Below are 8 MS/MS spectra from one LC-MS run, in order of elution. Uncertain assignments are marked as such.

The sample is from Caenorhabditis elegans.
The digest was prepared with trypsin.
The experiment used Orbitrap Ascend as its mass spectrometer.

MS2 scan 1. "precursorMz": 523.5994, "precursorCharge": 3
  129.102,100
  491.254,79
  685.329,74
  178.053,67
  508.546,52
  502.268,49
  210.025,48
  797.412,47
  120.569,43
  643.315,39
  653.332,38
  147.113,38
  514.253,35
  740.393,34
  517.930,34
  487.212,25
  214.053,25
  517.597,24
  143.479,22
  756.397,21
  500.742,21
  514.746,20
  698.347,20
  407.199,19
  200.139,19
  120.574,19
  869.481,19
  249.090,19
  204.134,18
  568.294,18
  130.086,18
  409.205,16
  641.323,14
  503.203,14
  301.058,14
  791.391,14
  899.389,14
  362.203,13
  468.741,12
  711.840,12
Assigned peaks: y1 at 147.11 | y4 at 362.20 | y6 at 643.32 | y7 at 756.40 | y8 at 869.48 | y10^2 at 568.29 | y12^2 at 685.33 | b2 at 200.14 | b7^2 at 407.20 | b13^2 at 711.84 | y1-H2O at 129.10 | y1-NH3 at 130.09 | y9-NH3^2 at 491.25 | y12-CH4SO^2 at 653.33 | p-CH4SO^3 at 502.27 | p-H2O^3 at 517.60 | p-H2O^3+i at 517.93
Hits: {"AKSM[Oxidation]HELISH[Carbamidomethyl]GGTK": "medium, 70%"}
Measured neutral mass: 1567.776 Da

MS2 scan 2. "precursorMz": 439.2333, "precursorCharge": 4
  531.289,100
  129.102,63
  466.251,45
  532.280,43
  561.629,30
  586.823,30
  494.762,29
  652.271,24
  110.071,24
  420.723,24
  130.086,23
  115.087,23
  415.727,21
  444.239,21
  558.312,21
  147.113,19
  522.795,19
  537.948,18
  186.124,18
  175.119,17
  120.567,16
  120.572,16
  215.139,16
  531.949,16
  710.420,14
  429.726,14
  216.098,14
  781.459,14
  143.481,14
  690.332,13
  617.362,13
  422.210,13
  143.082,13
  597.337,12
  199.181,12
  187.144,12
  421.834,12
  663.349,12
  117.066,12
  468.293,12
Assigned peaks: y1 at 147.11 | y4 at 468.29 | y5 at 597.34 | y6 at 710.42 | y7 at 781.46 | y13^3 at 537.95 | y14^3 at 561.63 | b2 at 143.08 | y1-H2O at 129.10 | y1-NH3 at 130.09 | a2 at 115.09 | imm H at 110.07
Hits: {"AAQEKHNH[Carbamidomethyl]ALEAHLK": "very low, 20%", "AAQEKH[Carbamidomethyl]NHALEAHLK": "very low, 20%", "AAQEK[Carbamidomethyl]HNHALEAHLK": "very low, 20%", "AAQE[Carbamidomethyl]KHNHALEAHLK": "very low, 10%"}
Measured neutral mass: 1752.904 Da

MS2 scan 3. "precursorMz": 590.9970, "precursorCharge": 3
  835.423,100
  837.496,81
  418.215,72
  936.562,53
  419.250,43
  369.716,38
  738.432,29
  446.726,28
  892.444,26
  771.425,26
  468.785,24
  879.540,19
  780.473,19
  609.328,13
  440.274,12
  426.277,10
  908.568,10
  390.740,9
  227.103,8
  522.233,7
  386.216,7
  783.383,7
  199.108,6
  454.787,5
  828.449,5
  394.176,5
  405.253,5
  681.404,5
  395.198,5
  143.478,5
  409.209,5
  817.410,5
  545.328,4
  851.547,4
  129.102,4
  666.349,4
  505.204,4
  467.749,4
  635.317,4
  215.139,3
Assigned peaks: y3 at 395.20 | y5 at 609.33 | y7 at 835.42 | y7^2 at 418.22 | y8^2 at 467.75 | b6 at 738.43 | b6^2 at 369.72 | b7 at 837.50 | b7^2 at 419.25 | b8 at 936.56 | b8^2 at 468.79 | y1-H2O at 129.10 | y5-CH4SO at 545.33 | y7-CH4SO at 771.43 | y7-H2O at 817.41 | y7-CH4SO^2 at 386.22 | y7-H2O^2 at 409.21 | a8 at 908.57 | internal PE-CO at 199.11 | internal TI at 215.14 | internal PE at 227.10
Hits: {"K[Carbamidomethyl]IRPADVVPETIM[Oxidation]TK": "very low, 15%", "KIRPAD[Carbamidomethyl]VVPETIM[Oxidation]TK": "very low, 15%", "[Carbamidomethyl]-KIRPADVVPETIM[Oxidation]TK": "very low, 5%"}
Measured neutral mass: 1769.969 Da

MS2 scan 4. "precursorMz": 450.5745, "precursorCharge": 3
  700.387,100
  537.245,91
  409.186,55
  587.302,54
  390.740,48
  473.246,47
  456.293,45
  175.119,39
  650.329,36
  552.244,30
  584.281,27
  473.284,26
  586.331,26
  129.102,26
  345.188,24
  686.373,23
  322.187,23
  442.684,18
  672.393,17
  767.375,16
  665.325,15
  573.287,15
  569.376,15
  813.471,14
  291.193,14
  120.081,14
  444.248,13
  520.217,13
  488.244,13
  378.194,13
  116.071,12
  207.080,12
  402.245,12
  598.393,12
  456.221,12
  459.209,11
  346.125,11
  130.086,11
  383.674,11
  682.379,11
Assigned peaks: y1 at 175.12 | y3 at 409.19 | y4 at 537.25 | y5 at 650.33 | b4 at 444.25 | b5 at 587.30 | b6 at 700.39 | b7 at 813.47 | y3-CH4SO at 345.19 | y4-CH4SO at 473.25 | y4-NH3 at 520.22 | y5-CH4SO at 586.33 | b6-H2O at 682.38 | a6 at 672.39 | internal SDE[Methyl] at 346.13 | internal LSDE[Methyl] at 459.21
Hits: {"KLSDE[Methyl]LLQSM[Oxidation]R": "fairly high, 85%"}
Species: Caenorhabditis elegans | Measured neutral mass: 1348.702 Da

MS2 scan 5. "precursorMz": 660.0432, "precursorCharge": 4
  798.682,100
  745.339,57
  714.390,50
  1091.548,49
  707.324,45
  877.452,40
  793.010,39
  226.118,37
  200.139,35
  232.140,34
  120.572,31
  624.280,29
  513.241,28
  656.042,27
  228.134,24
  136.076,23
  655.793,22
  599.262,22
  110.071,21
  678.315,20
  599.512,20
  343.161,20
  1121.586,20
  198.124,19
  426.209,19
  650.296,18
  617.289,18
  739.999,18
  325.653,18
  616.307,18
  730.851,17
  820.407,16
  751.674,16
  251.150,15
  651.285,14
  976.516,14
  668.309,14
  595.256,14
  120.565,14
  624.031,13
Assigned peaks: no ion series assigned
Hits: unassigned
Measured neutral mass: 2636.144 Da

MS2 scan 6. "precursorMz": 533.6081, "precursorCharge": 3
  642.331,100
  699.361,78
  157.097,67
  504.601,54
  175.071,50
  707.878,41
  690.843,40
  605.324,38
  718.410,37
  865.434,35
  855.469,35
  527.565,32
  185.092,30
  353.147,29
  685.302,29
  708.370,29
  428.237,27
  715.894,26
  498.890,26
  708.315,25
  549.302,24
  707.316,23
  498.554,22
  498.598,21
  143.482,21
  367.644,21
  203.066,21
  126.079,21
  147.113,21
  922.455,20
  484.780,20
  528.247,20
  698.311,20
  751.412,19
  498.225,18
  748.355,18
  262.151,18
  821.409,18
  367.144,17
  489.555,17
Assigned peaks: y1 at 147.11 | y6 at 821.41 | y7 at 922.46 | y12^3 at 504.60 | b2 at 185.09 | a2 at 157.10
Hits: {"SPLEIHTIED[Carbamidomethyl]M[Oxidation]IK": "very low, 20%", "SPLEIHTIE[Carbamidomethyl]DM[Oxidation]IK": "very low, 20%"}
Measured neutral mass: 1597.802 Da

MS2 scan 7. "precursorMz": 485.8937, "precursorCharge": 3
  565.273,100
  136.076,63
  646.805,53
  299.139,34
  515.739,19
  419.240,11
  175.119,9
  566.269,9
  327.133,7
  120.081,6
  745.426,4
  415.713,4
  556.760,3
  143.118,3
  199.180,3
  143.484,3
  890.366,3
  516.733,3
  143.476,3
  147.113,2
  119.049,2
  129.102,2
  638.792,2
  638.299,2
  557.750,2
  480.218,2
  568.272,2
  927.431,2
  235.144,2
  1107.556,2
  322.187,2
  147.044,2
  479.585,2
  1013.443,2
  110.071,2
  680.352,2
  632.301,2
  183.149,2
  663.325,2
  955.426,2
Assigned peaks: y1 at 175.12 | y2 at 322.19 | y3 at 419.24 | y5 at 680.35 | y7^2 at 480.22 | y8^2 at 515.74 | y9^2 at 565.27 | y10^2 at 646.81 | b2 at 327.13 | b7 at 890.37 | y5-NH3 at 663.33 | y8-NH3 at 1013.44 | y9-NH3^2 at 556.76 | a2 at 299.14 | imm F at 120.08 | imm Y at 136.08
Hits: {"YYVAQENFPFR and a sodium ion in place of a proton (+21.982 Da), position not fixed by the fragments": "fairly high, 90%"}
Species: Caenorhabditis elegans | Measured neutral mass: 1454.659 Da

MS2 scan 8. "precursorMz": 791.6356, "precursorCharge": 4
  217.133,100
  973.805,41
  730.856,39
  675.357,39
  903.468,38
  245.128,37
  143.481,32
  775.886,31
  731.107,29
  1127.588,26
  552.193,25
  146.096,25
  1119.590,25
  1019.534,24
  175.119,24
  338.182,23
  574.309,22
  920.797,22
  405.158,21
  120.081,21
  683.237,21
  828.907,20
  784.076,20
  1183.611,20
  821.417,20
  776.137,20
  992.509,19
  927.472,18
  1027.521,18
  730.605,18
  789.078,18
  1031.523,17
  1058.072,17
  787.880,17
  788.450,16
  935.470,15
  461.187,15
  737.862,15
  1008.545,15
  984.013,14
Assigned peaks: y1 at 175.12 | y2 at 338.18 | y4 at 574.31 | y5 at 675.36 | y6 at 788.45 | y7 at 903.47 | y8 at 1031.52 | y13^2 at 828.91 | y15^2 at 935.47 | y17^2 at 1027.52 | y19^2 at 1127.59 | b4 at 552.19 | b5 at 683.24 | imm F at 120.08
Hits: {"[Acetyl]-AFC[Carbamidomethyl]MMVQSLAINVHDLM[Oxidation]LQDITHVYR": "medium, 70%", "[Acetyl]-AFC[Carbamidomethyl]MM[Oxidation]VQSLAINVHDLMLQDITHVYR": "very low, 15%"}
Species: Caenorhabditis elegans | Measured neutral mass: 3162.513 Da